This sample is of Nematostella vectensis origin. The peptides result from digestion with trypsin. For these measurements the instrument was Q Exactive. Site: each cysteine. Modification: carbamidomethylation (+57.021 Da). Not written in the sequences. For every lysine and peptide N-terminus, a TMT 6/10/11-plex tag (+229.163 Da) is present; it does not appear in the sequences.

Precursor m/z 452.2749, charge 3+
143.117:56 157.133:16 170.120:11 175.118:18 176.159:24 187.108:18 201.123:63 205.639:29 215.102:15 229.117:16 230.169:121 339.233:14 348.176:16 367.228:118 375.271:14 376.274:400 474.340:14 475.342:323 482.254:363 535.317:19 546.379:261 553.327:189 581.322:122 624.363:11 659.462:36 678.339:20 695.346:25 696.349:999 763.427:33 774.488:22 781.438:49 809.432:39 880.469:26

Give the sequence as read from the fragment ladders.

Neutral precursor mass: 1353.803 Da, from m/z 452.2749 at charge 3+.

Start at 19.018 (water plus a proton) and follow the y series from the C-terminus:
y1 376.274: +357.256 = K(+229.16)
y2 475.342: +99.068 = V
y3 546.379: +71.037 = A
y4 659.462: +113.083 = L/I
y5 774.488: +115.026 = D
Interval from the last y ion to the full peptide (MH+): 580.32 = an unresolved gap

b series, read from the N-terminus, starting from a proton (1.007):
b1 367.228: +366.221 = H with the terminal +229.16
b2 482.254: +115.026 = D
b3 581.322: +99.068 = V
b4 696.349: +115.027 = D
b5 809.432: +113.083 = L/I
b6 880.469: +71.037 = A
Mass difference, last b ion to MH+ minus H2O: 456.33 = maybe K(+229.16) + V; order not shown

HDVDIAVK matches; calculated mass 1353.802 Da. The masses do not tell L from I, so that choice is not read from the ladders.

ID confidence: 0.99
Annotation:
| m/z | ion |
|---|---|
| 376.274 | y1 |
| 475.342 | y2 |
| 546.379 | y3 |
| 659.462 | y4 |
| 774.488 | y5 |
| 367.228 | b1 |
| 482.254 | b2 |
| 581.322 | b3 |
| 696.349 | b4 |
| 809.432 | b5 |
| 880.469 | b6 |
| 678.339 | b4-H2O |
| 339.233 | a1 |
| 553.327 | a3 |
| 781.438 | a5 |
| 187.108 | internal DV-CO |
| 201.123 | internal DI-CO |
| 215.102 | internal DV |
| 229.117 | internal DI |
| 230.169 | intact tag |